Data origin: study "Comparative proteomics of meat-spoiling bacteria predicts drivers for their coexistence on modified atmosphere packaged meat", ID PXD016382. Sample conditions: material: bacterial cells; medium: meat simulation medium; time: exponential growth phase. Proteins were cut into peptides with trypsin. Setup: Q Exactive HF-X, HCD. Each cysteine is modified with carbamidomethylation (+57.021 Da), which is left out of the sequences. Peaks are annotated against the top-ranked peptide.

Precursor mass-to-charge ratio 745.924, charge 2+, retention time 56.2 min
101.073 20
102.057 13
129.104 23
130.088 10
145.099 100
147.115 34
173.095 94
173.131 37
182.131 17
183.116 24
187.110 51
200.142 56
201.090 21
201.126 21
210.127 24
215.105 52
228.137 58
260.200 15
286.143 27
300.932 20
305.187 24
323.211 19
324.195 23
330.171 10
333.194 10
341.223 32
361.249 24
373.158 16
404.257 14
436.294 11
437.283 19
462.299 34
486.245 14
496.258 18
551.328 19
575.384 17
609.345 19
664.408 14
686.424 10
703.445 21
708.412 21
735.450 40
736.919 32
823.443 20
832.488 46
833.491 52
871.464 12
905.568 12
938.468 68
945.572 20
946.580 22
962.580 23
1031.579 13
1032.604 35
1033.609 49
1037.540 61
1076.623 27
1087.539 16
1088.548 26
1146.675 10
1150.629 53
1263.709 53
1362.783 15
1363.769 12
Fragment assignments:
333.194  y3
496.258  y4
609.345  y5
708.412  y6
823.443  y7
938.468  y8
1037.540  y9
1150.629  y10
1263.709  y11
1362.783  y12
228.137  b2
341.223  b3
210.127  b2-H2O
323.211  b3-H2O
324.195  b3-NH3
436.294  b4-H2O
437.283  b4-NH3
101.073  a1
200.142  a2
736.919  p-H2O^2
Putative peptide: QVILVDDVLYTGR (very strong)
Modifications: none
Molecular formula: C67H111N17O21
Explained intensity: 35%
Taxon: Carnobacterium maltaromaticum
Order taken from the database: T11-R13